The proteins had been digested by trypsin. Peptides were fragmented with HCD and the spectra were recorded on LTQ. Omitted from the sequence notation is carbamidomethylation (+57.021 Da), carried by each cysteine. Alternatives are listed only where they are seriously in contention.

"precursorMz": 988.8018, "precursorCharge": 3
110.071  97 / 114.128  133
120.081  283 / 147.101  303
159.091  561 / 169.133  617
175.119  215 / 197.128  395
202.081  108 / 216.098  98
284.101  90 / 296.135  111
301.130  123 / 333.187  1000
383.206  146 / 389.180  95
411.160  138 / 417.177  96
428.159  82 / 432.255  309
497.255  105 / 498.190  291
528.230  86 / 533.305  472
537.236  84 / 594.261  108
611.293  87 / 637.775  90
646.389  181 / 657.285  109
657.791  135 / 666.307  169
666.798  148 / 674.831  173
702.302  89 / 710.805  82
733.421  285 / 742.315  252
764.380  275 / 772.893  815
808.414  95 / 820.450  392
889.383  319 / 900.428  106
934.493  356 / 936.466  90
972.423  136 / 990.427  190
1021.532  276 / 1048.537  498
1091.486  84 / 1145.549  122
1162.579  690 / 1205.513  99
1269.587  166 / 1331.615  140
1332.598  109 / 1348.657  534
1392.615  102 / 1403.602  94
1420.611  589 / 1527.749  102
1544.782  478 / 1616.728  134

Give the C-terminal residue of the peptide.
Arginine, i.e. R.

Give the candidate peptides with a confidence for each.
SAHDSPFFTTNSGAPVWNNNSSLTVGTR, high

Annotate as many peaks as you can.
mz,ion
110.071,immonium H
120.081,immonium F
159.091,immonium W
169.133,internal PV-CO
175.119,y1+
197.128,internal PV
202.081,internal NS
216.098,internal TN
296.135,b3+
301.130,internal WN
333.187,y3+
383.206,internal PVW
411.160,b4+
432.255,y4+
498.190,b5+
533.305,y5+
537.236,b10-H2O++
594.261,b11-H2O++
611.293,internal PVWNN
637.775,b12-H2O++
646.389,y6+
674.831,y12++
702.302,b14-NH3++
710.805,b14++
733.421,y7+
742.315,b7+
764.380,y14-NH3++
772.893,y14++
808.414,y15++
820.450,y8+
889.383,b8+
934.493,y9+
972.423,b9-H2O+
990.427,b9+
1048.537,y10+
1091.486,b10+
1145.549,y11-NH3+
1162.579,y11+
1205.513,b11+
1331.615,y12-NH3+
1348.657,y12+
1392.615,a14+
1403.602,b14-NH3+
1420.611,b14+
1527.749,y14-NH3+
1544.782,y14+
1616.728,b16+

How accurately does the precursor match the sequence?
A theoretical m/z of 988.8005 puts the error at +1.3 ppm.